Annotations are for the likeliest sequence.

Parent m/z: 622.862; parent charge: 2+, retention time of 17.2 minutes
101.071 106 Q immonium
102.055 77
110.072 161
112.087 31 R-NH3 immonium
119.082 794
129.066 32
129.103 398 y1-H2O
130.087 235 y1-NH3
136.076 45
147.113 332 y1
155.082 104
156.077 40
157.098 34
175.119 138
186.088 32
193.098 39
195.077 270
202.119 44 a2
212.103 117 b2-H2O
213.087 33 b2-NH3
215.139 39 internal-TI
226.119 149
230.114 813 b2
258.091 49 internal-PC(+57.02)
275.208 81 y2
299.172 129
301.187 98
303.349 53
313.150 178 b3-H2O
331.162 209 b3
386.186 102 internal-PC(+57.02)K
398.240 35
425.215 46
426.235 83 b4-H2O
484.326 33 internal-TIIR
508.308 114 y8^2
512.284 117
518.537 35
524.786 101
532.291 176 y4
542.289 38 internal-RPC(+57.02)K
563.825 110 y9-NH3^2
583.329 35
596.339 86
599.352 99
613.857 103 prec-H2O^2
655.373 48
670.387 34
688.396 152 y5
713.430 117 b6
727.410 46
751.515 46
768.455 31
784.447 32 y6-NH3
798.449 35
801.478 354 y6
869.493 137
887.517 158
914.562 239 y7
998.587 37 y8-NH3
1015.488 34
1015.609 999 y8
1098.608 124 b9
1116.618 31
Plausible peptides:
  TQTIIRPC(+57.02)KK | confident, 99%
Elemental formula: C53H97N17O15S
Calculated monoisotopic mass: 1243.7071 Da
Intensity explained: 62%
Backbone bonds with an ion: 7 of 9
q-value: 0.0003
Residues whose order the peaks leave open: T1-Q2, P7-C8

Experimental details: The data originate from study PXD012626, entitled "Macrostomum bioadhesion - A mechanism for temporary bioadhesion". This one is from Macrostomum lignano. The study identifies the proteins behind temporary adhesion in the flatworm Macrostomum lignano. Adhesive footprints from intact and tail-amputated worms, deglycosylated tail tissue, and lectin PNA pull-downs with blocked-lectin controls were analysed by LC-MS/MS after digestion with different proteases. The sample: strain: DV1; material: tail tissue; extract: deglycosylated. The proteins were cleaved with trypsin. Instrument used: Q Exactive. Fragmentation used: HCD.